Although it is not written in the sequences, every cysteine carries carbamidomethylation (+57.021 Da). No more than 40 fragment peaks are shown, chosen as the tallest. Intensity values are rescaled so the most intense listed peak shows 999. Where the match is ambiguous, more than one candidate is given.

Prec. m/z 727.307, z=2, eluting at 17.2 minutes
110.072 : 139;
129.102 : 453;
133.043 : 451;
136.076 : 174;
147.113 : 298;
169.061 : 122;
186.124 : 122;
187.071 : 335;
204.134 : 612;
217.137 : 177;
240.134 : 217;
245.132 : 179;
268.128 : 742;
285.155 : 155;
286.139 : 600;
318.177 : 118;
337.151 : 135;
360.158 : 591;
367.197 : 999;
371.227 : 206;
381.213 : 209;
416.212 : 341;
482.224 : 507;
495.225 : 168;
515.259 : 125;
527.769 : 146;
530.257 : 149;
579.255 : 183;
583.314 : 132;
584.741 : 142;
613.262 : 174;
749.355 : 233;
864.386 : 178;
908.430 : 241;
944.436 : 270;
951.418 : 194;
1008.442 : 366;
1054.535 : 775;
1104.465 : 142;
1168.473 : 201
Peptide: EGVCGSDGLNM(ox)NGK (near certain, 99%)
Modified residues: oxidation on M11
Calculated monoisotopic mass: 1452.5973 Da
Explained intensity: 50%
Backbone bonds with an ion: 10 of 13
Precursor neutral mass: 1452.599 Da
Order not shown by the fragments: E1-G2, G8-L9, N10-M11
What each peak is: [(129.102, "y1-18"), (133.043, "immonium C(cam)"), (147.113, "y1"), (169.061, "b2-18"), (186.124, "y2-18"), (187.071, "b2"), (204.134, "y2"), (268.128, "b3-18"), (285.155, "internal GLN"), (286.139, "b3"), (318.177, "y3"), (515.259, "y5-64"), (579.255, "y5"), (584.741, "y11^2"), (749.355, "y7"), (864.386, "y8"), (944.436, "y10-64"), (951.418, "y9"), (1008.442, "y10"), (1168.473, "y11")]

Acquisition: Proteins were proteolysed with trypsin. Fragmentation used: HCD.